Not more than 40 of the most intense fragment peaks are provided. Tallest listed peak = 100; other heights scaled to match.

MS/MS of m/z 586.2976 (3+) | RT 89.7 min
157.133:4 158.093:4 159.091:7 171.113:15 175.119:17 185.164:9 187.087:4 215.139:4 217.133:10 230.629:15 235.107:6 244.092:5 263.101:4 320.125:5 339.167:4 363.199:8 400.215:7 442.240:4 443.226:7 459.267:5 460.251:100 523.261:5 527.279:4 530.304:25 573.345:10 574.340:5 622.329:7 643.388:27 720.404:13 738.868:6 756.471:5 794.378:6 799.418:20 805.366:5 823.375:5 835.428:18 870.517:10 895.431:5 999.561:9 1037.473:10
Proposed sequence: IKESDYSVDFLPSTR, probability 99%
Modifications: none
Calculated mass: 1755.8679 Da
Bonds covered: 6 of 14
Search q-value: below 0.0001
Protein: Lipoprotein (SPO1906, Q5LS63)
Position in protein: 82-96
Protein's organism: Ruegeria pomeroyi
Neutral mass: 1755.871 Da
Residues whose order the peaks leave open: I1-S7, F10-L11, S13-T14
Peak assignments: y1-17 158.093, y1 175.119, y4^2+ 230.629, int. DF-28 235.107, int. DF 263.101, y3 363.199, y4-18 442.240, y4-17 443.226, y4 460.251, y6 720.404, b7-18 805.366, b7 823.375, y7 835.428, b9 1037.473

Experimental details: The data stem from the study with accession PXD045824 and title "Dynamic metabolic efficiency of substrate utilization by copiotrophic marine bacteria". Species listed for the study: Alteromonas macleodii and Ruegeria pomeroyi DSS-3. Conditions of this sample: strain: DSS-3; material: cells; medium: acetate. The peptides result from digestion with trypsin. The instrument used was Orbitrap Fusion.